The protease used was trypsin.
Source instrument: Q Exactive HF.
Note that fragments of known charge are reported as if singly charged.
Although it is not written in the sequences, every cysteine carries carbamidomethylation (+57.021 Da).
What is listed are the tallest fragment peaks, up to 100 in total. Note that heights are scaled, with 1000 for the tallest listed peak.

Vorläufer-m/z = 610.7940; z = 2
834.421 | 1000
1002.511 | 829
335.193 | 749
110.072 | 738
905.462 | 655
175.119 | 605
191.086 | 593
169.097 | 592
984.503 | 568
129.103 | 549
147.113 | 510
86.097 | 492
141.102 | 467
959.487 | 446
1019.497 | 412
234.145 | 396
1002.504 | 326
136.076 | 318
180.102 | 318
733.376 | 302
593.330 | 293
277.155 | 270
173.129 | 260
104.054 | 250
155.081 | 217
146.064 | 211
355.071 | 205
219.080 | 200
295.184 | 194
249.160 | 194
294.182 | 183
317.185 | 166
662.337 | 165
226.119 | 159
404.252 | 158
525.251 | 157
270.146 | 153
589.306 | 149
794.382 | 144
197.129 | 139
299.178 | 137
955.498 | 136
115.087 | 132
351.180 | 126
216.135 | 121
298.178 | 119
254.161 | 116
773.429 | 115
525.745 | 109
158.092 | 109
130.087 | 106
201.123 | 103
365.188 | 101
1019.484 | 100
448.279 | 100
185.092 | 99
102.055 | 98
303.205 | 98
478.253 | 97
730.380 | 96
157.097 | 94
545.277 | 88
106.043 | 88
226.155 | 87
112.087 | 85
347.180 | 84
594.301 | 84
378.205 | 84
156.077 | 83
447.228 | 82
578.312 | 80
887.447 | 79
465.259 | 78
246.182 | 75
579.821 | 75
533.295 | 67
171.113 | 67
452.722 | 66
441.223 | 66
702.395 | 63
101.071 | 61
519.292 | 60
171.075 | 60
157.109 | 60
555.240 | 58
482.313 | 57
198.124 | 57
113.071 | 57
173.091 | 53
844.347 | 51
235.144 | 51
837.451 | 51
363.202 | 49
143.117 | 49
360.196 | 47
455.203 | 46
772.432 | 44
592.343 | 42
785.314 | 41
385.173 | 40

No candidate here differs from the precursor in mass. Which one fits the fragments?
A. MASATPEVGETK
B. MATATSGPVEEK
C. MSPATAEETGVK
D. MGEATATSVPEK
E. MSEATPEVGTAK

Answer: C (MSPATAEETGVK).

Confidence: 0.99
Ion assignments:
147.113: y_1
246.182: y_2
303.205: y_3
404.252: y_4
533.295: y_5
662.337: y_6
733.376: y_7
834.421: y_8
905.462: y_9
1002.511: y_10
545.277: y_11^2
219.080: b_2
129.103: y_1-18
130.087: y_1-17
887.447: y_9-18
984.503: y_10-18
191.086: a_2
270.146: internal PAT
102.055: immonium E
104.054: immonium M